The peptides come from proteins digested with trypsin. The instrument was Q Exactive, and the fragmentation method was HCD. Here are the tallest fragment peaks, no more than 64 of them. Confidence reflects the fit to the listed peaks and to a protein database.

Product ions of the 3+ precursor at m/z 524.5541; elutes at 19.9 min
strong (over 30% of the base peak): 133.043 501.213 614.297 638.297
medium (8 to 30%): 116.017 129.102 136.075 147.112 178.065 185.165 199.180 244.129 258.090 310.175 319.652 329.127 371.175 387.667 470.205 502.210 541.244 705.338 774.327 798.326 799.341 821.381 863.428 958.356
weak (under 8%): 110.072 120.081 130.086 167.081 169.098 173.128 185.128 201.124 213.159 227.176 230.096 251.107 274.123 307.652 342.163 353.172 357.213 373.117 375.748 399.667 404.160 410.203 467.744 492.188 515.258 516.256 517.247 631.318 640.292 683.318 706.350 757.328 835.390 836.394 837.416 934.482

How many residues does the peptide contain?
The peptide is 12 residues long.

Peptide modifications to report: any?
Modified: yes (carbamidomethylation on C4, carbamidomethylation on C6, carbamidomethylation on C7 and carbamidomethylation on C10).

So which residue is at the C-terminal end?
Lysine, written K.

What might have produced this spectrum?
KDPC[+57.0215]LC[+57.0215]C[+57.0215]PAC[+57.0215]YK - 99%

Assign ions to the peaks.
y1-H2O+ (129.102), y1-NH3+ (130.086), Imm-C(cam) (133.043), Imm-Y (136.075), y1+ (147.112), internal PA (169.098), internal PC[+57.0215]-CO (230.096), b2+ (244.129), b4++ (251.107), internal PC[+57.0215] (258.090), internal C[+57.0215]L (274.123), b5++ (307.652), y2+ (310.175), y5++ (319.652), internal C[+57.0215]PA (329.127), internal PC[+57.0215]L (371.175), internal DPC[+57.0215] (373.117), b6++ (387.667), y6++ (399.667), y3+ (470.205), internal PAC[+57.0215]Y (492.188), b4+ (501.213), y4+ (541.244), b5+ (614.297), y5+ (638.297), b6+ (774.327), y6+ (798.326), y7+ (958.356)

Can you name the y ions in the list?
y1, y2, y3, y4, y5, y6 and y7.

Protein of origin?
Uncharacterized protein (PSYICH_LOCUS9647, A0A9P0CZT7), residues 46 to 57.

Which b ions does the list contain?
b2, b4, b5 and b6.

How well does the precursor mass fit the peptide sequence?
Theoretical m/z = 524.5540, thus error = +0.3 ppm.